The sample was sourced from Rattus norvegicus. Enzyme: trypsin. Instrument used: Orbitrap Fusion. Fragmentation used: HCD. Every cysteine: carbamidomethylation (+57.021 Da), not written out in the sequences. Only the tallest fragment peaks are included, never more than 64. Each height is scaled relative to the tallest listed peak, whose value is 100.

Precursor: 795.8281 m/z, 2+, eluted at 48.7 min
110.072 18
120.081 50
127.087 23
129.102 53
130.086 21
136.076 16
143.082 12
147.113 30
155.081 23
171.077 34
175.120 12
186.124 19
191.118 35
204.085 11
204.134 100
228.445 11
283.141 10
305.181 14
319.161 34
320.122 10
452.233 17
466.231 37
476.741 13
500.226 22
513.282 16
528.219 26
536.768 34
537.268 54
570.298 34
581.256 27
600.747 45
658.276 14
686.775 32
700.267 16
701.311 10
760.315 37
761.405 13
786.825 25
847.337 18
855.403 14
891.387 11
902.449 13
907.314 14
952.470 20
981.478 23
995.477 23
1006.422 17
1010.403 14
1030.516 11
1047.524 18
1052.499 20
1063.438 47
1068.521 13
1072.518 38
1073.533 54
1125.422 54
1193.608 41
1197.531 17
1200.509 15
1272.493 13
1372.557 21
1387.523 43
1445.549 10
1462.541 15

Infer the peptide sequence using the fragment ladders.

The neutral mass is 1589.642 Da for the 2+ precursor at m/z 795.8281.

y series | from C-terminus | start H2O + H+ (19.018):
y1 147.113: +128.095 = K
y2 204.134: +57.021 = G
y3 319.161: +115.027 = D
y4 466.231: +147.070 = F
y5 581.256: +115.025 = D
y7 891.387: +310.131 = a mass that would fit F + Y
y8 1006.422: +115.035 = D
y9 1063.438: +57.016 = G
y10 1200.509: +137.071 = H
y12 1372.557: +172.048 = a mass that would fit D + G
What is left from the last y ion to MH+: 218.09 = a mass that would fit A + F, or A + M(+15.99), or M + S

b-ion ladder, read starting at the N-terminus, from a single proton (1.007):
b ion 528.219: +527.212 = residues not identified by this step
b ion 700.267: +172.048 = a mass that would fit D + G
b ion 847.337: +147.070 = F
b ion 1010.403: +163.066 = Y
b ion 1125.422: +115.019 = D
b ion 1272.493: +147.071 = F
b ion 1387.523: +115.030 = D
Subtracting water and the last b ion from MH+: 185.12 = a mass that would fit G + K

Result: {218.09}{172.048}HGDFYDFDGK, incomplete where a mass is shown.

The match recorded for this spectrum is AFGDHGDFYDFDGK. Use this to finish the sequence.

218.09: AF, 218.106 by calculation
172.048: GD, 172.048 by calculation
Its calculated mass is 1589.642 Da, and the precursor gives 1589.642.

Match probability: 0.99
Annotated peaks:
110.072 Imm-H
120.081 Imm-F
129.102 y1-H2O+
130.086 y1-NH3+
136.076 Imm-Y
147.113 y1+
186.124 y2-H2O+
191.118 a2+
204.134 y2+
319.161 y3+
320.122 internal FGD
466.231 y4+
500.226 a5+
528.219 b5+
581.256 y5+
600.747 y10++
686.775 y12++
700.267 b7+
760.315 y13++
786.825 parent-H2O++
847.337 b8+
891.387 y7+
1006.422 y8+
1010.403 b9+
1063.438 y9+
1125.422 b10+
1200.509 y10+
1272.493 b11+
1372.557 y12+
1387.523 b12+